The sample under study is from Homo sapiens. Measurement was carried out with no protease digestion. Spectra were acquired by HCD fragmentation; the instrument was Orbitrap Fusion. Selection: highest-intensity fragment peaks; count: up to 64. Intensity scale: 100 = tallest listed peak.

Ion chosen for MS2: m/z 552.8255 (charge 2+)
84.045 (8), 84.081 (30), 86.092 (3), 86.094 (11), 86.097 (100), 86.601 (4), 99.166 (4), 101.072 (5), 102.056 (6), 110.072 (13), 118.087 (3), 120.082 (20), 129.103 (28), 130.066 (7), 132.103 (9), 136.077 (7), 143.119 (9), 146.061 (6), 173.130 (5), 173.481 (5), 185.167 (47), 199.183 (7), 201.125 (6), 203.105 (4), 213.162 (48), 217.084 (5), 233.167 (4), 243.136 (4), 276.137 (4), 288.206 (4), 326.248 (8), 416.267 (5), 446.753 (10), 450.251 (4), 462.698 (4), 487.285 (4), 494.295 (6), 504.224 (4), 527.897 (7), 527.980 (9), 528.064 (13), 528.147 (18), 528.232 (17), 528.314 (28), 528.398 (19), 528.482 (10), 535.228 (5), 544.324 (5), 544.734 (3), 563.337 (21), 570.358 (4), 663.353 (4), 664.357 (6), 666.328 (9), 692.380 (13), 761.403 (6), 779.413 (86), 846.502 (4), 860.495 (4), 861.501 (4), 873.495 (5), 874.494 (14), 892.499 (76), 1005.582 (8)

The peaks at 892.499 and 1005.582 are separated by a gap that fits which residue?
The residue matching the gap of 113.083 is leucine or isoleucine (L/I), residue mass 113.084.

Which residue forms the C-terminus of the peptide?
L/I = leucine or isoleucine.

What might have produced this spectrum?
VLISEFQRL, high, 99%

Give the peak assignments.
132.103,y1
288.206,y2
416.267,y3
563.337,y4
692.380,y5
779.413,y6
892.499,y7
446.753,y7^2+
1005.582,y8
213.162,b2
326.248,b3
487.285,b8^2+
761.403,y6-H2O
874.494,y7-H2O
494.295,y8-H2O^2+
185.167,a2
173.130,int(IS-CO)
201.125,int(IS)
217.084,int(SE)
276.137,int(FQ)
84.045,E-H2O immonium
86.097,L/I immonium
101.072,Q immonium
102.056,E immonium
120.082,F immonium

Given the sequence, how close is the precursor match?
Taking 552.8242 as the calculated m/z, the error equals +2.3 ppm.